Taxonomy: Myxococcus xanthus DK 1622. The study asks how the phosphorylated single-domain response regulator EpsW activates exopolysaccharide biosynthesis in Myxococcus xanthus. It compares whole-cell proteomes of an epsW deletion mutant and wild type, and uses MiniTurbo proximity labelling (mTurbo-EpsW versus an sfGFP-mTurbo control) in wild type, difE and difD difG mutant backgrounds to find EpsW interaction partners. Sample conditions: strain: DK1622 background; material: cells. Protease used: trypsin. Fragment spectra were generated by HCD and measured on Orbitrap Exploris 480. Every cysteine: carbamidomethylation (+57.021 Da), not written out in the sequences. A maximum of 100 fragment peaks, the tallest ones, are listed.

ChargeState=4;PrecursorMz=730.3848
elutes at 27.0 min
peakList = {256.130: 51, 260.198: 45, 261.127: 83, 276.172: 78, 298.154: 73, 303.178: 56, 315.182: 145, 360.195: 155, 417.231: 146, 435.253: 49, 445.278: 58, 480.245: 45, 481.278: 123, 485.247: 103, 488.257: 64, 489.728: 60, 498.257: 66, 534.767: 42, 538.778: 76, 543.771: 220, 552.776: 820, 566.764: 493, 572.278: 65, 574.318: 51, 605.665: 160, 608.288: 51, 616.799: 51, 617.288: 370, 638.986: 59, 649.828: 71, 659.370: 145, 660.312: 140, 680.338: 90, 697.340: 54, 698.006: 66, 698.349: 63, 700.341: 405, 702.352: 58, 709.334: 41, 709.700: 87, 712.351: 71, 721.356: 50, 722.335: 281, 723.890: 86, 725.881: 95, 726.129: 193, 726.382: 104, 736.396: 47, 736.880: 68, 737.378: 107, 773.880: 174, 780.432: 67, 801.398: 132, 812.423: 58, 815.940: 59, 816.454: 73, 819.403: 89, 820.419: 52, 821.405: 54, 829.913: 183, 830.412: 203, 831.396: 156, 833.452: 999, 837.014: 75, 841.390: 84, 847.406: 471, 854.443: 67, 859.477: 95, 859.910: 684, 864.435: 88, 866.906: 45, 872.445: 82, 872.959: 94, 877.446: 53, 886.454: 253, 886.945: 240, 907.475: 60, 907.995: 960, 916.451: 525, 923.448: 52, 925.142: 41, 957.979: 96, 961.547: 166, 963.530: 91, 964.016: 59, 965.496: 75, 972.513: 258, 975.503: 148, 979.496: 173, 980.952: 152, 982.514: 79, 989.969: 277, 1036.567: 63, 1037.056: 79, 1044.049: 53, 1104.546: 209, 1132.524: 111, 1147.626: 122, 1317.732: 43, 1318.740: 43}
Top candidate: ARQESQFKEPSALEGLWKPYQGGALK (almost certain, 99%)
Elemental formula: C132H204N36O39
Monoisotopic mass: 2917.5086 Da
Error: +0.5 ppm
Matched intensity: 55%
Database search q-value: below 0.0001
Protein: oxoglutarate dehydrogenase (succinyl-transferring) (sucA, Q1CZK3)
Protein's organism: Myxococcus xanthus
Residues whose order the peaks leave open: A1-E4, P10-A12, Y20-Q21, G22-A24, L25-K26
Peak labels: 256.130 -> internal PSA | 260.198 -> y2 | 276.172 -> internal FK | 315.182 -> internal WK | 417.231 -> y8 2+ | 445.278 -> y5 | 481.278 -> y9 2+ | 485.247 -> b4 | 488.257 -> b8 2+ | 498.257 -> internal PSALE | 543.771 -> b9-H2O 2+ | 552.776 -> b9 2+ | 572.278 -> b5 | 574.318 -> y10 2+ | 605.665 -> y17 3+ | 659.370 -> y12 2+ | 680.338 -> b12 2+ | 700.341 -> b6 | 723.890 -> y13 2+ | 725.881 -> precursor-H2O 4+ | 726.129 -> precursor-NH3 4+ | 726.382 -> precursor-NH3 4+ 13C | 736.396 -> y7 | 736.880 -> b13 2+ | 737.378 -> b13 2+ 13C | 780.432 -> y14 2+ | 801.398 -> b14 2+ | 821.405 -> b15-NH3 2+ | 829.913 -> b15 2+ | 830.412 -> b15 2+ 13C | 833.452 -> y8 | 847.406 -> b7 | 877.446 -> b16-H2O 2+ | 886.454 -> b16 2+ | 907.995 -> y17 2+ | 961.547 -> y9 | 972.513 -> y18 2+ | 975.503 -> b8 | 979.496 -> b17 2+ | 1036.567 -> y19 2+ | 1104.546 -> b9 | 1147.626 -> y10 | 1317.732 -> y12 | 1318.740 -> y12 13C